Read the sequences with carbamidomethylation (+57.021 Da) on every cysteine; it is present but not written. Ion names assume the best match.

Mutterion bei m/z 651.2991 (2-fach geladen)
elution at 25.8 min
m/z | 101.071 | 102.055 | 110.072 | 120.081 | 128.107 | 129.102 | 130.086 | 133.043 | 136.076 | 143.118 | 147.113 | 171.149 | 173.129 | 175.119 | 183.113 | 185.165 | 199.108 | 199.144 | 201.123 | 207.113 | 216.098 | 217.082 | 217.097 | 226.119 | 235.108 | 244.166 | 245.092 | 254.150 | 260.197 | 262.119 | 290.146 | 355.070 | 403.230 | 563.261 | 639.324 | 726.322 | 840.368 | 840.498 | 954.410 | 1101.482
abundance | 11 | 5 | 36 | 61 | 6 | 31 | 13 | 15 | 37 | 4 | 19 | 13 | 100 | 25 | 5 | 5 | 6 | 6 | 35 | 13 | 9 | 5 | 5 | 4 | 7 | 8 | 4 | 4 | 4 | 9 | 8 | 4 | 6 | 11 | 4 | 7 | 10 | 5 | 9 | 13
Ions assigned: 175.119 = y(1), 290.146 = y(2), 403.230 = y(3), 563.261 = y(4), 726.322 = y(5), 840.368 = y(6), 954.410 = y(7), 1101.482 = y(8), 201.123 = b(2), 183.113 = b(2)-H2O, 173.129 = a(2), 262.119 = internal FN, 120.081 = immonium F, 133.043 = immonium C(cam), 136.076 = immonium Y
Potential peptides: {"TVFNNYCIDR": "99%"}
Modified residues: only the fixed ones; Calculated mass: 1300.5870 Da; Share of listed intensity explained: 60%; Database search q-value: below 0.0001; Organism: Aliivibrio salmonicida; Neutral mass: 1300.584 Da; Order not shown by the fragments: T1-V2

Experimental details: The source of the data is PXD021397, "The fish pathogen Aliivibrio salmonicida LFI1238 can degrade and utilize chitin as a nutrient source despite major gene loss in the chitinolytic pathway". The sample was sourced from Aliivibrio salmonicida LFI1238. Digested with trypsin. Fragmentation was carried out by HCD, with Q Exactive as the instrument.